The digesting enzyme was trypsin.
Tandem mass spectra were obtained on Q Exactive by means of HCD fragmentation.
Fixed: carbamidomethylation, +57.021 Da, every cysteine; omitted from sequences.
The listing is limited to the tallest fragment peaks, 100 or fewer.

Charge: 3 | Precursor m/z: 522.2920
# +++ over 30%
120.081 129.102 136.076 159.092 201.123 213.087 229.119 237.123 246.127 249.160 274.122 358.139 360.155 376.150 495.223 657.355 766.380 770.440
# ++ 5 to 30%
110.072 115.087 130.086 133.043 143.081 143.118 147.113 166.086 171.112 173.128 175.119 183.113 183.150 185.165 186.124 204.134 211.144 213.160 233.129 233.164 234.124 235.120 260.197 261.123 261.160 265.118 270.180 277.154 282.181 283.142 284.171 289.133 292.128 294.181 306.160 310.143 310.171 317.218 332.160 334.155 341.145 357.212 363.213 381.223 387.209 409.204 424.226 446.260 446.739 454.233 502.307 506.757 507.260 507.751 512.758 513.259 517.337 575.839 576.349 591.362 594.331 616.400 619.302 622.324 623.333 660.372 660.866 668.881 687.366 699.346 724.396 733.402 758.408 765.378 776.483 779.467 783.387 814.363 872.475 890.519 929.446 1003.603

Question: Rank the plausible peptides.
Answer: VEWFLNGKPLPHK
Confidence: 99%

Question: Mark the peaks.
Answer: {"Imm-H": 110.07, "Imm-F": 120.08, "y(1)-H2O+": 129.10, "y(1)-NH3+": 130.09, "y(1)+": 147.11, "Imm-W": 159.09, "a(2)+": 201.12, "b(2)+": 229.12, "y(2)+": 284.17, "y(3)-H2O+": 363.21, "y(3)+": 381.22, "a(3)+": 387.21, "y(9)++": 502.31, "y(10)++": 575.84, "y(5)+": 591.36, "y(11)-NH3++": 660.37, "y(11)++": 668.88, "y(12)-H2O++": 724.40, "y(12)++": 733.40, "y(7)+": 776.48, "y(8)+": 890.52, "y(9)+": 1003.60}

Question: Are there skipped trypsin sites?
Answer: None present.

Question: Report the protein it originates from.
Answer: Titin (PSYICH_LOCUS13344, A0A9P0D1M7), residues 3968 to 3980.